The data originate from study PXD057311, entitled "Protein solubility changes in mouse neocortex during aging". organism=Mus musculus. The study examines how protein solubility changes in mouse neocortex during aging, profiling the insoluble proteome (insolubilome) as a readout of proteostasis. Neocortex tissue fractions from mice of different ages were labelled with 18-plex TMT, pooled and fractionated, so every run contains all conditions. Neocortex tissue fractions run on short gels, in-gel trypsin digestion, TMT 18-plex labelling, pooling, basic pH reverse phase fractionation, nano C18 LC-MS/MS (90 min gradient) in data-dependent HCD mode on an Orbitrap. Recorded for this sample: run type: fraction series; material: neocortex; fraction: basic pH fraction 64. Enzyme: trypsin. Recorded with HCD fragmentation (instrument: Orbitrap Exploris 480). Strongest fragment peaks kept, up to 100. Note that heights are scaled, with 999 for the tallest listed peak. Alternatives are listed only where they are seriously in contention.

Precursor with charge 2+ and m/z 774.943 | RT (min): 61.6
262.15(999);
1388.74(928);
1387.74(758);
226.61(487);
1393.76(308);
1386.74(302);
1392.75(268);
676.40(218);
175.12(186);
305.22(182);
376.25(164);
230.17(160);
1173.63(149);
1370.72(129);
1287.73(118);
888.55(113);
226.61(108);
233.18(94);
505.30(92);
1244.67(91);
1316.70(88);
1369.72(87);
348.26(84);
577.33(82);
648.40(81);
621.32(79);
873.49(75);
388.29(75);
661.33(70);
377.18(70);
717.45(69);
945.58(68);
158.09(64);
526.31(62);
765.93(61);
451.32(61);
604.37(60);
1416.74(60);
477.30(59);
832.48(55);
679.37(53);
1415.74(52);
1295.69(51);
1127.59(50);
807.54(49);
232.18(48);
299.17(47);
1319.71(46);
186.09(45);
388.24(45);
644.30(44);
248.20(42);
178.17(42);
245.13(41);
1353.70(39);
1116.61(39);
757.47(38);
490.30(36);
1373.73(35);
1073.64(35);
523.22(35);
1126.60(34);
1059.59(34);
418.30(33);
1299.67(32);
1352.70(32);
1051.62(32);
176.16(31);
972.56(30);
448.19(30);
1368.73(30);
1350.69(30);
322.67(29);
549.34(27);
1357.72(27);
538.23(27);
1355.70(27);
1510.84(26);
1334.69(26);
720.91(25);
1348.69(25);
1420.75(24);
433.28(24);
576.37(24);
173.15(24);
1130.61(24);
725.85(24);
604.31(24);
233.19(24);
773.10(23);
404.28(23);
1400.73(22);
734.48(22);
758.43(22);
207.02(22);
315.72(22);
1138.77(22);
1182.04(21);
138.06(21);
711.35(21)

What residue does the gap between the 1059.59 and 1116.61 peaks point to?
The separation is 57.02, consistent with glycine (G) at residue mass 57.02.

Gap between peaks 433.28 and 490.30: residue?
Delta = 57.02; match: glycine (G) (residue mass 57.02).

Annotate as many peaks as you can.
158.09 [y1-NH3], 175.12 [y1], 245.13 [y2-NH3], 262.15 [y2], 299.17 [internal LGQ], 305.22 [whole tag], 348.26 [a1], 376.25 [b1], 377.18 [y3], 433.28 [b2], 490.30 [b3], 549.34 [a4], 577.33 [b4], 604.31 [y5], 644.30 [y6-NH3], 648.40 [a5], 661.33 [y6], 676.40 [b5], 765.93 [parent-H2O^2], 873.49 [y8], 888.55 [b7], 945.58 [b8], 972.56 [y9], 1059.59 [y10], 1073.64 [b9], 1116.61 [y11], 1173.63 [y12], 1287.73 [b11]

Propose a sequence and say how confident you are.
1. [+304.2071]-AGGSVVLGQVDSR, confident, 99%